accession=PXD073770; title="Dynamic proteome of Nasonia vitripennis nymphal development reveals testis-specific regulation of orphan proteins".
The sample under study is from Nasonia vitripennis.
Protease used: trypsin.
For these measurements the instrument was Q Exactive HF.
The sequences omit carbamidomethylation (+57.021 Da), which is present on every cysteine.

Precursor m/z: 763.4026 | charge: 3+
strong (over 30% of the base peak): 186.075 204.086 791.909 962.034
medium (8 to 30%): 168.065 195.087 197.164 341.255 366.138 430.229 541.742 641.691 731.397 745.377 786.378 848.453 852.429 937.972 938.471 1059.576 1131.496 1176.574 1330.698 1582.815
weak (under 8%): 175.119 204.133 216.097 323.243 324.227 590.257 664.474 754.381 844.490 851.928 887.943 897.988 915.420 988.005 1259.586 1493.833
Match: KVLPILKT(O-HexNAc1Hex1)DEPVCPEGK (highly likely)
Formula: C100H170N22O36S; Precursor error: -0.4 ppm; Share of listed intensity explained: 67%; Source protein: Chitin-binding type-2 domain-containing protein (100122740, A0A7M7HDI1); Residues: 108-124; Species: Nasonia vitripennis; Precursor neutral mass: 2287.186 Da
Peak annotations: 168.065 is oxonium HexNAc-2H2O | 186.075 is oxonium HexNAc-H2O | 204.086 is oxonium HexNAc | 204.133 is y2 | 323.243 is b3-18 | 324.227 is b3-17 | 341.255 is b3 | 366.138 is oxonium HexHexNAc | 430.229 is y4 | 590.257 is y5 | 641.691 is Y0^3 | 664.474 is b6 | 786.378 is y7 | 791.909 is y14^2 | 848.453 is y15^2 | 897.988 is y16^2 | 915.420 is y8 | 962.034 is Y0^2 | 1131.496 is y10 | 1259.586 is y11 | 1493.833 is b13 | 1582.815 is y14